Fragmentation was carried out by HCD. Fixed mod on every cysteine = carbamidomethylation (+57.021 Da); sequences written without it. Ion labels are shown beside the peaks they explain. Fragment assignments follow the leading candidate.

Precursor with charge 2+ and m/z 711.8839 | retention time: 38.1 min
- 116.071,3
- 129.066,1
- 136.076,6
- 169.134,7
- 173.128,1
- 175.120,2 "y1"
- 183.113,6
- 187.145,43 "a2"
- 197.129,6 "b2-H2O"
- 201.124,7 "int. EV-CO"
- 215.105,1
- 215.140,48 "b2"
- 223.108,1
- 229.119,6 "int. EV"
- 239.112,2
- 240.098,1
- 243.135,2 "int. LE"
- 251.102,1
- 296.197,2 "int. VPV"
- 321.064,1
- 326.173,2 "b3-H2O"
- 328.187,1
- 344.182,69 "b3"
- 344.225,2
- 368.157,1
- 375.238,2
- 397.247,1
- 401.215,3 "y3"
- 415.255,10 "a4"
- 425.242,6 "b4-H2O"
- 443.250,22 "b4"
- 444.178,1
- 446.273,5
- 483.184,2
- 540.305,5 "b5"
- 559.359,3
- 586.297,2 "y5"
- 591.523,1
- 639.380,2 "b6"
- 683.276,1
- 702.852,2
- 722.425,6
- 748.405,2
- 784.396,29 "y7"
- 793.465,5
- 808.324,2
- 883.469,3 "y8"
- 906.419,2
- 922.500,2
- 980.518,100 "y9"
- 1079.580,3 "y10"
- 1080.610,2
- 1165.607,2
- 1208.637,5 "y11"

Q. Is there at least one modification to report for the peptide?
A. No, none to report.

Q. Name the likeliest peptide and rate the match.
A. TLEVPVPTGQPER, probability 99%

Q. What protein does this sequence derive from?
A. Phosphatidate phosphatase LPIN3 (LPIN3, Q9BQK8), residues 350 to 362.

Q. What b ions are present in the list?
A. b2, b3, b4, b5 and b6.